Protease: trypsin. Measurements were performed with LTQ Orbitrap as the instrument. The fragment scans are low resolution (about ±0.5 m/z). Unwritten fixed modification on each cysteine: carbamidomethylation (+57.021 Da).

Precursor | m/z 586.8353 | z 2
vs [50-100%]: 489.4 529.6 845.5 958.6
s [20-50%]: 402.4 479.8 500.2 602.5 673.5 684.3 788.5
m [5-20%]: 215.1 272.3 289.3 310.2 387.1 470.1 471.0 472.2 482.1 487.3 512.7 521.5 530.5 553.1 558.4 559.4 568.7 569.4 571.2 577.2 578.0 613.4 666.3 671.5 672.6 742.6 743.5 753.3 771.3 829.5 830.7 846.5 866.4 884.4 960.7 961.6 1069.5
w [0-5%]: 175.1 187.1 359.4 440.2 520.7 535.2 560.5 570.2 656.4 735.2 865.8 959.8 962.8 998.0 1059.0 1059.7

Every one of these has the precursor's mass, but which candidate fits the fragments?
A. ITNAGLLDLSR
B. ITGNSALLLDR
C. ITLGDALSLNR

(C)
How many b and y ions does each candidate match? 8 for A, 7 for B and 18 for C.

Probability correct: 0.99
Fragment assignments: 175.1 is y1; 187.1 is a2; 215.1 is b2; 272.3 is y2-17; 289.3 is y2; 310.2 is b3-18; 402.4 is y3; 479.8 is y9(2+); 489.4 is y4; 500.2 is b5; 571.2 is b6; 578.0 is prec-18(2+); 602.5 is y5; 666.3 is b7-18; 673.5 is y6; 684.3 is b7; 743.5 is a8; 753.3 is b8-18; 771.3 is b8; 788.5 is y7; 845.5 is y8; 846.5 is y8 isotope; 866.4 is b9-18; 884.4 is b9; 958.6 is y9; 959.8 is y9 isotope; 1059.7 is y10